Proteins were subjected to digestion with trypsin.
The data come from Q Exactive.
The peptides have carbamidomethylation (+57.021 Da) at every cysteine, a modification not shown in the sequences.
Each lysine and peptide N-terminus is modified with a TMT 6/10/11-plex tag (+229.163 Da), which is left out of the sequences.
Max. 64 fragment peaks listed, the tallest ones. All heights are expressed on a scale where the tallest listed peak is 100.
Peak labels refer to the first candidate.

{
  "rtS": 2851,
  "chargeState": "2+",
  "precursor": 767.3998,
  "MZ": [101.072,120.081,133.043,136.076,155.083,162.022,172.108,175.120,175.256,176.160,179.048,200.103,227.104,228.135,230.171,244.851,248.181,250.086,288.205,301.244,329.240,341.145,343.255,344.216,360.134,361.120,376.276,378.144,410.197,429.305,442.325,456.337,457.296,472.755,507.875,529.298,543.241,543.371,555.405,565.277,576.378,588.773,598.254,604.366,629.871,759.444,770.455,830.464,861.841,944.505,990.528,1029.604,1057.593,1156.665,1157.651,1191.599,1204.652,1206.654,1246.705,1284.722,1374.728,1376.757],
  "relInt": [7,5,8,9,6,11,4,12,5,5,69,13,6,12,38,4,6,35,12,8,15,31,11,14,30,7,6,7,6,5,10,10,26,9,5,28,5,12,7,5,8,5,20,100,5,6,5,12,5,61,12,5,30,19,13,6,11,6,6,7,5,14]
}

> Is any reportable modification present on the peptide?
The answer is no.

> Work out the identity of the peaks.
immonium Q = 101.072, immonium F = 120.081, immonium C(cam) = 133.043, int QA-CO = 172.108, y1 = 179.048, int QA = 200.103, int PE = 227.104, int NL = 228.135, cleaved tag = 230.171, y2 = 250.086, int PEN = 341.145, b1 = 344.216, y3-H2O = 360.134, y3-NH3 = 361.120, y3 = 378.144, a2 = 429.305, b2 = 457.296, a3 = 576.378, b3 = 604.366, b5 = 830.464, b6 = 944.505, b7 = 1057.593, b8 = 1156.665, b9 = 1284.722

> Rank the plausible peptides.
NLFPENLVQAC
Match confidence: 99%

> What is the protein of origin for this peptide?
Excitatory amino acid transporter 2 (Slc1a2, P43006), residues 174 to 184.

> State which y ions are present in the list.
y1, y2 and y3.

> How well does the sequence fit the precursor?
The theoretical value, m/z 767.4003, yields a relative error of -0.6 ppm.